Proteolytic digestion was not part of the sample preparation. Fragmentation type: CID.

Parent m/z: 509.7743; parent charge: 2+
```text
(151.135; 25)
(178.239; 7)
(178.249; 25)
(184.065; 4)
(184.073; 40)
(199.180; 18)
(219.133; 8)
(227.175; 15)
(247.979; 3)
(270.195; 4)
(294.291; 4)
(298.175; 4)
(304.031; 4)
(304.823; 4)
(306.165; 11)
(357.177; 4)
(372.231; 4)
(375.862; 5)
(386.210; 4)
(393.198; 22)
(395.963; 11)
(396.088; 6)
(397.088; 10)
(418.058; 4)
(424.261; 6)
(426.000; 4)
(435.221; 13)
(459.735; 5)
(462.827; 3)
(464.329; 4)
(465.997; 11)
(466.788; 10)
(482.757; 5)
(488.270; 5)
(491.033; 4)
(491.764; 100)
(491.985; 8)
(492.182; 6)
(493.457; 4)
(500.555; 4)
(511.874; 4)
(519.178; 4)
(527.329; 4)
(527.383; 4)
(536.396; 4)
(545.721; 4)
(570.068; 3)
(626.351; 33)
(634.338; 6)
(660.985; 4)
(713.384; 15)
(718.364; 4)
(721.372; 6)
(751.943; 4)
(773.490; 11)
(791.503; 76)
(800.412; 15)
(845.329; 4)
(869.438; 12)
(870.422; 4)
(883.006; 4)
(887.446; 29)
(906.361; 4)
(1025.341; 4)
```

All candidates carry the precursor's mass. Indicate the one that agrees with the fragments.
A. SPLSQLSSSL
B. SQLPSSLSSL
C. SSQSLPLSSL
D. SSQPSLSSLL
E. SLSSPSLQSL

A, i.e. SPLSQLSSSL. Number of matched b and y ions: 10 for A, 5 for B, 5 for C, 1 for D and 3 for E.

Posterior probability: 0.99
Interpreted peaks:
| m/z | ion |
|---|---|
| 626.351 | b6 |
| 887.446 | b9 |
| 393.198 | y4 |
| 800.412 | b8 |
| 713.384 | b7 |
| 869.438 | b9-H2O |
| 306.165 | y3 |
| 219.133 | y2 |
| 634.338 | y6 |
| 721.372 | y7 |
| 488.270 | y5-H2O |
| 298.175 | b3 |
| 870.422 | b9-NH3 |